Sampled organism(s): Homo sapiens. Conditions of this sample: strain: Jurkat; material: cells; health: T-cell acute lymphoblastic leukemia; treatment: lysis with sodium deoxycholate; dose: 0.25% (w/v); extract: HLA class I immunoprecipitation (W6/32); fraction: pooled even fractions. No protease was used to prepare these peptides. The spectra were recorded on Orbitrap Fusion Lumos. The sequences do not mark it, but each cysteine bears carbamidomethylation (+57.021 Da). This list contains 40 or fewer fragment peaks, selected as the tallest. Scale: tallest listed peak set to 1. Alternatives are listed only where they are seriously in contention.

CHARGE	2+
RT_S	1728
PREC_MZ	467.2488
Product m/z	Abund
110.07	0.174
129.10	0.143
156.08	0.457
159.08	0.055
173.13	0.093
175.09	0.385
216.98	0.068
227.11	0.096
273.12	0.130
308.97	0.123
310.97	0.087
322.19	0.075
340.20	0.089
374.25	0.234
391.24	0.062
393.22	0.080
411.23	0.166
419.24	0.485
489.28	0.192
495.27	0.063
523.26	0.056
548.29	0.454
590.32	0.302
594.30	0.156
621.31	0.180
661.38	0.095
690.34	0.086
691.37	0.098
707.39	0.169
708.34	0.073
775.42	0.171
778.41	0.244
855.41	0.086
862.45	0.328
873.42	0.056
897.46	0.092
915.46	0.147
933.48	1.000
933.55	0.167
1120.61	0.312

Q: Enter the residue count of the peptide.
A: 9 residues long.

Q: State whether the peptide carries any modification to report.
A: No reportable modification.

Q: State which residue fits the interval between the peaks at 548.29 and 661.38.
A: They sit 113.09 apart, and that matches leucine or isoleucine (L/I) (residue mass 113.08).

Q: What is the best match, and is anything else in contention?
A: ASNLHALAH
Conf.: 0.99

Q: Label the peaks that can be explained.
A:
ion	m/z
imm. H	110.07
y1	156.08
b2	159.08
y2	227.11
b3	273.12
y3-H2O	322.19
y3	340.20
y4-H2O	393.22
y4	411.23
a5	495.27
b5	523.26
y5	548.29
b6	594.30
y6	661.38
b7	707.39
y7	775.42
b8	778.41
y8	862.45
precursor	933.48